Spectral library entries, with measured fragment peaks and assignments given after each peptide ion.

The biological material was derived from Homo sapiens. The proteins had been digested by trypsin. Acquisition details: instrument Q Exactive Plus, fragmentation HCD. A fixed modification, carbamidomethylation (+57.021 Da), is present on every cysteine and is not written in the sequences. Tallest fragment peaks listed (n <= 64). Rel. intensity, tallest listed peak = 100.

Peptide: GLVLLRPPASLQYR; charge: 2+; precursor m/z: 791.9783
931.500:100.00(y8) 175.119:57.18(y1) 120.081:52.69 110.071:46.69 270.181:46.23(b3)
136.076:41.94(imm. Y) 129.102:40.35 652.450:39.26(b6) 147.113:30.46 225.098:23.84
171.112:22.29(b2) 143.118:22.07(a2) 199.181:21.24(int. LL-CO) 213.160:21.06(int. LV) 1070.579:20.36(y9-NH3)
856.361:19.81 383.265:18.88(b4) 185.165:17.93(int. LV-CO) 693.308:17.56 101.071:17.06(imm. Q)
199.144:16.53 1183.675:16.50 171.150:15.73 914.477:14.98(y8-NH3) 1084.472:14.84
622.267:13.55 130.086:13.17 173.129:12.44(int. SL-CO) 201.124:12.16(int. SL) 783.464:11.86(precursor-NH3++)
158.093:11.81(y1-NH3) 321.155:11.56(y2-NH3) 227.175:11.12(int. LL) 143.081:11.02 301.187:11.00
112.087:10.71(imm. R-NH3) 603.321:10.69 159.092:10.68 215.139:10.59 186.088:10.53
296.135:10.35 127.087:10.09 228.135:9.98 1245.769:9.91(b12) 225.160:9.89
1117.698:9.68 183.113:9.68(int. SL-H2O) 1143.514:9.61 226.119:9.46 183.149:9.44
1381.832:8.55 466.253:8.51(y8++) 200.140:8.36 185.128:8.34 102.055:8.27
155.082:8.23 1408.827:8.17(b13) 969.454:8.12 211.144:8.08 1077.518:8.03
875.438:8.01 115.087:7.97 355.272:7.94(a4) 1071.567:7.85
Confidence: confident